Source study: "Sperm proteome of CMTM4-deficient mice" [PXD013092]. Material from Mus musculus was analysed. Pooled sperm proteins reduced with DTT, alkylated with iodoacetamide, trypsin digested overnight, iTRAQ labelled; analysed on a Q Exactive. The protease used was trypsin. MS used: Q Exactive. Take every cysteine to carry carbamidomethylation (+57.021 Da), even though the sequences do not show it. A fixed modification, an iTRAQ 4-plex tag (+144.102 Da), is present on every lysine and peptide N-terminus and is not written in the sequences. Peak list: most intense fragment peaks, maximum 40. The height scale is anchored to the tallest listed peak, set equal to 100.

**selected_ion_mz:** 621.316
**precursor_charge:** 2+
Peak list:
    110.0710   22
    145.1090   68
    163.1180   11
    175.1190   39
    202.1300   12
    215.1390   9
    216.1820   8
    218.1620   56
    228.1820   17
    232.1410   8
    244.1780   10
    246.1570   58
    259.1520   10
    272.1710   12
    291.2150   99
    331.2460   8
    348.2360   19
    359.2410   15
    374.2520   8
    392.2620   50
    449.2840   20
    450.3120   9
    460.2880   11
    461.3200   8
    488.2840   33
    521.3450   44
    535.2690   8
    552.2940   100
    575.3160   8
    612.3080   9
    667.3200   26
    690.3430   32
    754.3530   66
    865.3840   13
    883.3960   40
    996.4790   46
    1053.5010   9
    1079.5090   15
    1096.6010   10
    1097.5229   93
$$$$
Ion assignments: 145.1090: whole tag, 218.1620: a1, 246.1570: b1, 291.2150: y1, 331.2460: a2, 359.2410: b2, 374.2520: y2-H2O, 392.2620: y2, 460.2880: a3, 488.2840: b3, 535.2690: y3-NH3, 552.2940: y3, 575.3160: b4, 612.3080: p-H2O^2, 667.3200: y4, 690.3430: b5, 754.3530: y5, 865.3840: y6-H2O, 883.3960: y6, 996.4790: y7
Likeliest peptide: TLESDCTK
P(correct): 0.99
Not ruled out: none close
Calculated monoisotopic mass: 1240.6213 Da
Share of listed intensity explained: 66%
Cleavages seen: 7 of 7
Protein's organism: Mus musculus